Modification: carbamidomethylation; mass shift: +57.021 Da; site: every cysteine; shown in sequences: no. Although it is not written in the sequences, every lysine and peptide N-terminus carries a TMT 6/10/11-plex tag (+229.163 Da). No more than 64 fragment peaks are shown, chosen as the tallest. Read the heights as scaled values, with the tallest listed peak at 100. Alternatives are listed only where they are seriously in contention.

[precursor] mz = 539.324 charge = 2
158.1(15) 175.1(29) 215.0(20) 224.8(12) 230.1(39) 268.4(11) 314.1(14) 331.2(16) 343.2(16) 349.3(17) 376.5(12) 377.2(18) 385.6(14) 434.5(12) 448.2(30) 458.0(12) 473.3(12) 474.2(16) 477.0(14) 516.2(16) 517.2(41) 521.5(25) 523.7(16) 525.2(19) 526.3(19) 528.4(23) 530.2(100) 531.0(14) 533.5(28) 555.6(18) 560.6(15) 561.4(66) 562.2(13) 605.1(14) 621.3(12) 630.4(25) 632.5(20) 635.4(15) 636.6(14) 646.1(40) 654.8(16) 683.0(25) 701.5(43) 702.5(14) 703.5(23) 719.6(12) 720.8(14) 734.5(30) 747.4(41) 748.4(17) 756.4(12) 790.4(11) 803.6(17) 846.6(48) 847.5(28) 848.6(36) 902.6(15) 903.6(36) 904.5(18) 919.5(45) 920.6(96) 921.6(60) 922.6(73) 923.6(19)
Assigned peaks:
| m/z | ion |
|---|---|
| 175.1 | y1 |
| 331.2 | y3 |
| 517.2 | y4 |
| 630.4 | y5 |
| 701.5 | y6 |
| 377.2 | b1 |
| 448.2 | b2 |
| 561.4 | b3 |
| 747.4 | b4 |
| 846.6 | b5 |
| 903.6 | b6 |
| 158.1 | y1-NH3 |
| 314.1 | y3-NH3 |
| 349.3 | a1 |
| 533.5 | a3 |
| 530.2 | precursor-H2O(2+) |
| 562.2 | b3 iso1 |
| 702.5 | y6 iso1 |
| 748.4 | b4 iso1 |
| 847.5 | b5 iso1 |
| 904.5 | b6 iso1 |
Possible sequences:
  FALWVGR [99%]
Modified residues: only the fixed ones
Molecular formula: C50[13C]4H81N12[15N]O10
Theoretical neutral mass: 1076.6334 Da
Bond coverage: 6 of 6
Neutral mass: 1076.633 Da

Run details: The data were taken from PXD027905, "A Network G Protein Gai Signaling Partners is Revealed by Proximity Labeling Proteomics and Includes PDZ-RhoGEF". This one is from Homo sapiens. Digestion: trypsin. Precursors were fragmented using CID; instrument: Orbitrap Fusion. Expect fragment mass errors of up to 0.5 m/z.